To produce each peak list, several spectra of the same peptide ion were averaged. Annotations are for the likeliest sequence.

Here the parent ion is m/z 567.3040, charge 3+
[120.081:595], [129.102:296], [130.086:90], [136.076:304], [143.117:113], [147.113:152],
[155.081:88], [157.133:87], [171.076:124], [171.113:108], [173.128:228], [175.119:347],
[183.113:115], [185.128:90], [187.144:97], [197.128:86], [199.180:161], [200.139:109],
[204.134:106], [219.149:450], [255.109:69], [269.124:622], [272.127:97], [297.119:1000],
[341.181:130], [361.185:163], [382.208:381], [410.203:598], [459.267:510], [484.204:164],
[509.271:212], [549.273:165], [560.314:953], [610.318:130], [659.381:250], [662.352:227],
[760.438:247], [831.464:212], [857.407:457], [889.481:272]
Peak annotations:
y1+: 175.119
y4+: 459.267
y5+: 560.314
y6+: 659.381
y8+: 831.464
b4+: 297.119
b5+: 410.203
b6+: 509.271
b7+: 610.318
a4+: 269.124
a5+: 382.208
int. GI-CO: 143.117
int. AL-CO: 157.133
int. GI: 171.113
int. AL: 185.128
Top hit: Q[-17.0265]GGALVTSTAATVTGINR
P(correct): 99%
Mods: cyclisation to pyroglutamate on Q1
Formula: C71H122N22O26
Theoretical neutral mass: 1698.8901 Da
Matched intensity: 53%
Protein match: Antigen 43 (flu, P39180)
Location: 310-327
Organism: Escherichia coli
Stretches of unproven order: Q1-A4, S8-A10, A11-T12, G15-N17

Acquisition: Species: Escherichia coli. Peptide fragmentation: HCD.